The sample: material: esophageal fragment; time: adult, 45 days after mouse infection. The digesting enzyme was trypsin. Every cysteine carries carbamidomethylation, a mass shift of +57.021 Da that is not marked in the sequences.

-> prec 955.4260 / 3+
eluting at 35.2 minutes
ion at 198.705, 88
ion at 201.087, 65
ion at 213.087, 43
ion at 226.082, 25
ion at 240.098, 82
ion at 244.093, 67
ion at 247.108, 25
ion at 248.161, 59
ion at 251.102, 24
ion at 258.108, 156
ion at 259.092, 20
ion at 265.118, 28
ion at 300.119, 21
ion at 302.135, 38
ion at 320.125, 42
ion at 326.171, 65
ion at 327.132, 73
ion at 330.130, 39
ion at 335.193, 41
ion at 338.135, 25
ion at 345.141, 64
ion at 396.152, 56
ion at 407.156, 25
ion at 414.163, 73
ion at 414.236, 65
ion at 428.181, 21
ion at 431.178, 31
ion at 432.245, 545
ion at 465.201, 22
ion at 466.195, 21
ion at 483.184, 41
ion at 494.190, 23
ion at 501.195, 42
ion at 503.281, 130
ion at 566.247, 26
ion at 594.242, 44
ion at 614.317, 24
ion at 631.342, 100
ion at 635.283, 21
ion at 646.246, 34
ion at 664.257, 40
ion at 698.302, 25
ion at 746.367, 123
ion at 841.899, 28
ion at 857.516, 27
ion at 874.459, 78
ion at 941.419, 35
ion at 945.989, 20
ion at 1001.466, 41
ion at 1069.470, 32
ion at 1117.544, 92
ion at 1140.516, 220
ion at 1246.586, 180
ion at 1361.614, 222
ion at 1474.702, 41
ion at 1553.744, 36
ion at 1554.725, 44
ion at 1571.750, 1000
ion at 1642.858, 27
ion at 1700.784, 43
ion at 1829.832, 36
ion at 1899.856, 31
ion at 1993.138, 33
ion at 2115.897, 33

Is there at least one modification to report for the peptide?
No.

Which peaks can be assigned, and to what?
201.087: AE internal; 226.082: EN-H2O internal; 244.093: EN internal; 247.108: YT-H2O internal; 248.161: y2; 251.102: SY internal; 258.108: b3-H2O; 259.092: EE internal; 265.118: YT internal; 302.135: TAE internal; 320.125: SSY-H2O internal; 326.171: PID internal; 327.132: YY internal; 330.130: AEE internal; 335.193: y3; 338.135: SSY internal; 345.141: b4-H2O; 396.152: SYY-H2O internal; 414.163: SYY internal; 414.236: y4-H2O; 428.181: YYT internal; 431.178: TAEE internal; 432.245: y4; 501.195: SSYY internal; 503.281: y5; 614.317: y6-NH3; 631.342: y6; 698.302: PIDENE internal; 746.367: y7; 841.899: y15-H2O^2; 874.459: y8; 1001.466: y18^2; 1117.544: y10; 1246.586: y11; 1361.614: y12; 1474.702: y13; 1553.744: y14-H2O; 1554.725: y14-NH3; 1571.750: y14; 1700.784: y15; 1829.832: y16

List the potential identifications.
STSSSSYYTAEEPIDENEKDQAPSTK 0.99

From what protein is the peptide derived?
DH domain-containing protein (A0A5K4FEK8), residues 949 to 974; number of other genes with the same peptide: 1.